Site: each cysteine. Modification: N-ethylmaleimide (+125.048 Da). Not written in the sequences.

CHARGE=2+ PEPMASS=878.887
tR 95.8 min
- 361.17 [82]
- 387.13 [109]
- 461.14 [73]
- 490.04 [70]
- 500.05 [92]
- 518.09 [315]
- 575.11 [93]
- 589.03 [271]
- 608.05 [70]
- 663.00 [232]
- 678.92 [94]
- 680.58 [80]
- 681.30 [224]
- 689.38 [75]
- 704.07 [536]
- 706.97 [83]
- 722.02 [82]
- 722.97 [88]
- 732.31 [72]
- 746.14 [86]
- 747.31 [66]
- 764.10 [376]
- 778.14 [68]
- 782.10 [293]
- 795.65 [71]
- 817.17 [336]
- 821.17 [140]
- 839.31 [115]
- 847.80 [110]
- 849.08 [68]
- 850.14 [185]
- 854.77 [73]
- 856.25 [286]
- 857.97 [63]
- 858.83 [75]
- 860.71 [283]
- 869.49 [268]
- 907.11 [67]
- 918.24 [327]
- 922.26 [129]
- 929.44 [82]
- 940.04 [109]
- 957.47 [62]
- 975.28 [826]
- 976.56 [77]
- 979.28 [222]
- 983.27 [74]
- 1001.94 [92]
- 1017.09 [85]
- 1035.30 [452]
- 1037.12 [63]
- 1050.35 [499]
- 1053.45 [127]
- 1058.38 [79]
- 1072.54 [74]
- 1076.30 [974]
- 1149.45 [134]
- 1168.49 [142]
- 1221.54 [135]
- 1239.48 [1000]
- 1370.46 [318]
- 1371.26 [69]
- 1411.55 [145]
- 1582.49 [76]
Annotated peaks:
y2 +WR	361.17
y3 +C	589.03
y4 +D	704.07
y5 +L	817.17
y6 +T	918.24
y7 +G	975.28
y8 +T	1076.30
y9 +Y	1239.48
y10 +M	1370.46
y13(2+) +TDI	850.14
b4	387.13
b5 +M	518.09
b6 +Y	681.30
b7 +T	782.10
b8 +G	839.31
b9 +T	940.04
b10 +L	1053.45
b11 +D	1168.49
b13 +CW	1582.49
y7-18	957.47
y8-18	1058.38
b5-18	500.05
b6-18	663.00
b7-18	764.10
b8-18	821.17
b9-18	922.26
b10-18	1035.30
a5	490.04
precursor-18(2+)	869.49
y10 13C	1371.26
Match: GTDIMYTGTLDCWR
Assignment confidence: 0.99
Formula: C76H113N19O25S2; Calculated mass: 1755.7596 Da; Backbone bonds with an ion: 11 of 13; Residues the ladder does not order: T2-I4

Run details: The protein sample was treated with trypsin for digestion. Instrument: Orbitrap Fusion Lumos; fragmentation: CID. Low-resolution MS/MS; allow 0.5 m/z on fragment masses.